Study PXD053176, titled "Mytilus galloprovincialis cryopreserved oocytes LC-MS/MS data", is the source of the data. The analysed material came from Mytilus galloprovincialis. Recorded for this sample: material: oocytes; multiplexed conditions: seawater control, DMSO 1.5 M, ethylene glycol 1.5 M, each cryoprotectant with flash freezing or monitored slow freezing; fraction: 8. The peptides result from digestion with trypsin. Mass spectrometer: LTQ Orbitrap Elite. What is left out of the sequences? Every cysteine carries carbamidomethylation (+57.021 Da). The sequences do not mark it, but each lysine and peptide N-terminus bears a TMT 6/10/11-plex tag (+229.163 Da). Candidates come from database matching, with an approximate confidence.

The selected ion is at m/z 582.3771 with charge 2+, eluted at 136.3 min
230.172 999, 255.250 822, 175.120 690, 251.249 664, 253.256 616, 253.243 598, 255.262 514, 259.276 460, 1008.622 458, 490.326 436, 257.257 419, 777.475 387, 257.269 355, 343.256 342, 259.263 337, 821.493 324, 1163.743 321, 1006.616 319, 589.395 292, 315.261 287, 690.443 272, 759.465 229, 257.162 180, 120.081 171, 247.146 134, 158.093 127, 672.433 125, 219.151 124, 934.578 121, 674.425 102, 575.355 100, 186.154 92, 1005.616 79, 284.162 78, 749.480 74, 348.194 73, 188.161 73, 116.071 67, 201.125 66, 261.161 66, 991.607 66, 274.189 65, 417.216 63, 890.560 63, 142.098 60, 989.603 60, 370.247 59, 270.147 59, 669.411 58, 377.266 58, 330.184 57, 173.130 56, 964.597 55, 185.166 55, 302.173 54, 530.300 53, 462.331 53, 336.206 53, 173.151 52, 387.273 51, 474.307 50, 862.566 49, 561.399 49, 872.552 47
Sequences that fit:
* IFVTSLVR - confident
Modifications: only the fixed ones; Formula: C52[13C]4H95N12[15N]O13; Precursor error: +10.3 ppm; Share of listed intensity explained: 47%; Protein match: Vitellogenin domain-containing protein (MGAL_10B076141, A0A8B6HLJ4); Taxon: Mytilus galloprovincialis; Measured neutral mass: 1162.740 Da; Order taken from the database: none
What each peak is:
- immonium F, 120.081
- y1-NH3, 158.093
- y1, 175.120
- cleaved tag, 230.172
- y2-NH3, 257.162
- y2, 274.189
- TSL-H2O internal, 284.162
- TSL internal, 302.173
- a1, 315.261
- FVT-H2O internal, 330.184
- b1, 343.256
- FVT internal, 348.194
- y3-NH3, 370.247
- y3, 387.273
- a2, 462.331
- y4, 474.307
- b2, 490.326
- a3, 561.399
- y5, 575.355
- b3, 589.395
- b4-H2O, 672.433
- y6, 674.425
- b4, 690.443
- a5, 749.480
- b5-H2O, 759.465
- b5, 777.475
- y7, 821.493
- a6, 862.566
- b6-H2O, 872.552
- b6, 890.560
- precursor, 1163.743